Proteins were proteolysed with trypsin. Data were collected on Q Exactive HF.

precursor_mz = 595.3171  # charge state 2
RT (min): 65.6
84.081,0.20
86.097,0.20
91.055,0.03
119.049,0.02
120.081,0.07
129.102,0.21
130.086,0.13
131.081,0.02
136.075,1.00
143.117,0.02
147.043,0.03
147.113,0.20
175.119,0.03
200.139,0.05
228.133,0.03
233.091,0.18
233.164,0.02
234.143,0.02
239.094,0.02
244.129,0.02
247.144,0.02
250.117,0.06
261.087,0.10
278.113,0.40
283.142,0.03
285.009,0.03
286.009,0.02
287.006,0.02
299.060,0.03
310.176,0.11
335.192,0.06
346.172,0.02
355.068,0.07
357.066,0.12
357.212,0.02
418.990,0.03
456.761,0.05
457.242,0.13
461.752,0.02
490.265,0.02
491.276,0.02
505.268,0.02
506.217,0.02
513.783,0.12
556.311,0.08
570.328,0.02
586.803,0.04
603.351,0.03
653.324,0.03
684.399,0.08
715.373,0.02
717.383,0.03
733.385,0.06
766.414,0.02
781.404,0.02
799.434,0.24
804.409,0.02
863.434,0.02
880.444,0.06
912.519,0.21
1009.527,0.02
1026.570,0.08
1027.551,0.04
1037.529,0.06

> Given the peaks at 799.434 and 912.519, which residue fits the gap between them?
The interval measures 113.085 and matches leucine or isoleucine (L/I), residue mass 113.084.

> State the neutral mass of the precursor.
From (m/z − 1.00728) × 2 we get 1188.620 Da.

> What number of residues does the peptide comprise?
The peptide is 9 residues long.

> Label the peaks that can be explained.
  147.113 y1
  310.176 y2
  457.242 y3
  556.311 y4
  684.399 y5
  799.434 y6
  912.519 y7
  456.761 y7²⁺
  1026.570 y8
  513.783 y8²⁺
  278.113 b2
  506.217 b4
  733.385 b6
  880.444 b7
  129.102 y1-H2O
  130.086 y1-NH3
  1009.527 y8-NH3
  505.268 y8-NH3²⁺
  261.087 b2-NH3
  715.373 b6-H2O
  863.434 b7-NH3
  250.117 a2
  586.803 prec-NH3²⁺
  200.139 internal NI-CO
  228.133 internal NI
  244.129 internal DK
  247.144 internal VF
  357.212 internal IDK
  490.265 internal DKVF
  84.081 imm. K-NH3
  86.097 imm. L/I
  120.081 imm. F
  136.075 imm. Y

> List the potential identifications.
- YNIDKVFYK (firm)